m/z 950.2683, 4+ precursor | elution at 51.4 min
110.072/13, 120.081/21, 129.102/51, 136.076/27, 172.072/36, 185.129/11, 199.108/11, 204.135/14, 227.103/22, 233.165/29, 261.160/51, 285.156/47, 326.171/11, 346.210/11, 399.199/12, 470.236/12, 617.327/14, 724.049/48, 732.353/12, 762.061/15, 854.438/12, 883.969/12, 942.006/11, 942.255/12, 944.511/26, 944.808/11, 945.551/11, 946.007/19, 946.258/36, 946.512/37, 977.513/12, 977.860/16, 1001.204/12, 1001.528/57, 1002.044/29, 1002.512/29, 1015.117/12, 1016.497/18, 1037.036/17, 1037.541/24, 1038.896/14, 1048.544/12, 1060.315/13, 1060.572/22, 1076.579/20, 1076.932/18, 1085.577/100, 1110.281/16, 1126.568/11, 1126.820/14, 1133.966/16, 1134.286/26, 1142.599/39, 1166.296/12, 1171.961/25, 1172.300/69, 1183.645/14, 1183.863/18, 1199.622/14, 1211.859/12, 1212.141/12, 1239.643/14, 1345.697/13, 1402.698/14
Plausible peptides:
- NGLNATLLAKLEYLNPAGSVKDRIAQAMIDAAEAAGK [favoured]
- NGLNATILAKLEYLNPAGSVKDRIAQAMIDAAEAAGK [outside chance]
The I/L forms fit the peaks equally well.
Fragment assignments, taking the likeliest candidate:
110.072/13 (unknown), 120.081/21 (unknown), 129.102/51 (y1-H2O), 136.076/27 (imm Y), 172.072/36 (b2), 185.129/11 (int(LA)), 199.108/11 (unknown), 204.135/14 (y2), 227.103/22 (unknown), 233.165/29 (unknown), 261.160/51 (unknown), 285.156/47 (b3), 326.171/11 (unknown), 346.210/11 (y4), 399.199/12 (b4), 470.236/12 (b5), 617.327/14 (y7), 724.049/48 (y22^3), 732.353/12 (y8), 762.061/15 (y23^3), 854.438/12 (unknown), 883.969/12 (unknown), 942.006/11 (unknown), 942.255/12 (unknown), 944.511/26 (unknown), 944.808/11 (unknown), 945.551/11 (unknown), 946.007/19 (precursor-NH3^4), 946.258/36 (precursor-NH3^4 iso1), 946.512/37 (precursor-NH3^4 iso2), 977.513/12 (y28^3), 977.860/16 (unknown), 1001.204/12 (y29^3), 1001.528/57 (y20^2), 1002.044/29 (unknown), 1002.512/29 (unknown), 1015.117/12 (unknown), 1016.497/18 (unknown), 1037.036/17 (y21^2), 1037.541/24 (y21^2 iso1), 1038.896/14 (y30^3), 1048.544/12 (unknown), 1060.315/13 (unknown), 1060.572/22 (unknown), 1076.579/20 (y31^3), 1076.932/18 (unknown), 1085.577/100 (y22^2), 1110.281/16 (y32^3), 1126.568/11 (unknown), 1126.820/14 (unknown), 1133.966/16 (y33^3), 1134.286/26 (unknown), 1142.599/39 (y23^2), 1166.296/12 (unknown), 1171.961/25 (y34^3), 1172.300/69 (y34^3 iso1), 1183.645/14 (unknown), 1183.863/18 (unknown), 1199.622/14 (unknown), 1211.859/12 (unknown), 1212.141/12 (unknown), 1239.643/14 (unknown), 1345.697/13 (unknown), 1402.698/14 (unknown)

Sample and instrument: Origin (species): Akkermansia muciniphila ATCC BAA-835. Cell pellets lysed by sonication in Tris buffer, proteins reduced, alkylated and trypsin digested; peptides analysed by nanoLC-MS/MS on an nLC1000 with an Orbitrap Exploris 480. The sample: strain: MucT (ATCC BAA-835); material: cells; medium: basal medium; treatment: vehicle control; time: 21 h. Protease used: trypsin. Instrument: Orbitrap Exploris 480, HCD.